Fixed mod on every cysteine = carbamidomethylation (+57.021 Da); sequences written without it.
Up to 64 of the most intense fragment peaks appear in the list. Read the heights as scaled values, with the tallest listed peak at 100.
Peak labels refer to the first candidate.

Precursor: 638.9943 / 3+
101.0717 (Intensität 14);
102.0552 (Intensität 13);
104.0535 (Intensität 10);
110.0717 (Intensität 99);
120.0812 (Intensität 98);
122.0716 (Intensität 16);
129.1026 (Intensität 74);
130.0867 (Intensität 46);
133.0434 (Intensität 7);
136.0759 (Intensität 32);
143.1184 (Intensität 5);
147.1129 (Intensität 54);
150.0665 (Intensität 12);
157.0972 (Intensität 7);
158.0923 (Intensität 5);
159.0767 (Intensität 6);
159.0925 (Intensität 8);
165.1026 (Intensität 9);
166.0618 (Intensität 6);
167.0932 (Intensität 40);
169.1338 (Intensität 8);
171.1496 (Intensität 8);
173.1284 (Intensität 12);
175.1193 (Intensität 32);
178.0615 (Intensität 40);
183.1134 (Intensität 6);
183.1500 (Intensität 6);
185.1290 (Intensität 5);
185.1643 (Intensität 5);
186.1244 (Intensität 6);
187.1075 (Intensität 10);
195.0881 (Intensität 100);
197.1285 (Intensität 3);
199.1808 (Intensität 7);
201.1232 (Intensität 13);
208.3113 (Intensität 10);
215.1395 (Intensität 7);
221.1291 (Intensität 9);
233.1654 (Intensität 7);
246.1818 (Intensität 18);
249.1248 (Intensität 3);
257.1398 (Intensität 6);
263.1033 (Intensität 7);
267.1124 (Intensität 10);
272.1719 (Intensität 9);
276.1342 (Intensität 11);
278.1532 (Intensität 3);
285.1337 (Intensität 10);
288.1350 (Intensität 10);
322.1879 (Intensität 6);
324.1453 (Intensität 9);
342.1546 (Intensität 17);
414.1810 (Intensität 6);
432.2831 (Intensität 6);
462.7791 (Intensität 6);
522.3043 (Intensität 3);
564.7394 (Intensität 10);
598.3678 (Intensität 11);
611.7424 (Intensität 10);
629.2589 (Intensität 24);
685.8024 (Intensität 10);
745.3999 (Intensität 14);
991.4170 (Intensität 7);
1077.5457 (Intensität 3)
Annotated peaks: 101.0717 is Q immonium; 102.0552 is E immonium; 104.0535 is M immonium; 110.0717 is H immonium; 120.0812 is F immonium; 129.1026 is y1-H2O; 130.0867 is y1-NH3; 147.1129 is y1; 167.0932 is a2; 173.1284 is y3(2+); 183.1134 is internal-IS-H2O; 187.1075 is internal-SV; 195.0881 is b2; 201.1232 is internal-IS; 246.1818 is y2; 257.1398 is internal-HF-CO; 276.1342 is internal-FQ; 285.1337 is internal-HF; 324.1453 is b3-H2O; 342.1546 is b3; 414.1810 is internal-EFH; 432.2831 is y4; 462.7791 is y8(2+); 564.7394 is b9(2+); 629.2589 is b10(2+); 685.8024 is b11(2+); 991.4170 is b8
Interpretation: GHFQNMEFHELISVVK
Confidence: 99%
Mods: none; Molecular formula: C87H131N23O24S; Theoretical neutral mass: 1913.9458 Da; Precursor mass error: +8.0 ppm; Intensity explained: 67%; Backbone bonds with an ion: 10 of 15; Precursor neutral mass: 1913.961 Da

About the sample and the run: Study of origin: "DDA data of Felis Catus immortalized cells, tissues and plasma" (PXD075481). The origin of the sample is Felis catus. Resource study building a PeptideAtlas of the domestic cat proteome from immortalized feline cell lines, several tissues and serum using DDA proteomics. Tissues come from a single healthy cat, acquired as technical replicate runs; the aim is identification coverage, not comparison between groups. Recorded for this sample: material: brain tissue; health: healthy. Digestion: trypsin. Acquisition: HCD on Q Exactive HF.